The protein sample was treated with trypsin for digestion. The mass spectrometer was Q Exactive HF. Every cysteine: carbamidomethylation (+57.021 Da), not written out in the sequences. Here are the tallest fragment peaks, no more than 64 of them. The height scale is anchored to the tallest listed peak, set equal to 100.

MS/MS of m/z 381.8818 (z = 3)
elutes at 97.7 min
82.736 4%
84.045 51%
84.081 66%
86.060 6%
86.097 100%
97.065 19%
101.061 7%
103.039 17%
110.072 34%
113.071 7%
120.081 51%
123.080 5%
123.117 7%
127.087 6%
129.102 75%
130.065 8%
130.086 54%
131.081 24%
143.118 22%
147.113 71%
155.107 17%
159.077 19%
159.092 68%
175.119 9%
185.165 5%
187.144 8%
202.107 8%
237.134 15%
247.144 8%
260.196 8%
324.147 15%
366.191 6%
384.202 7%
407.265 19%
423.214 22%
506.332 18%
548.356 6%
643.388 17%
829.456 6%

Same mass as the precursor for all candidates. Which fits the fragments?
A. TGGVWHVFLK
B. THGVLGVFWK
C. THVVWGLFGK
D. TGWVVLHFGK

Chosen: A (TGGVWHVFLK).

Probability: 99%
Peak labels: 84.081 immonium K-NH3 | 86.097 immonium L/I | 110.072 immonium H | 120.081 immonium F | 129.102 y1-H2O | 130.086 y1-NH3 | 131.081 a2 | 147.113 y1 | 159.077 b2 | 159.092 immonium W | 237.134 internal HV | 247.144 internal VF | 260.196 y2 | 324.147 internal WH | 384.202 internal HVF | 407.265 y3 | 423.214 internal VWH | 506.332 y4 | 643.388 y5 | 829.456 y6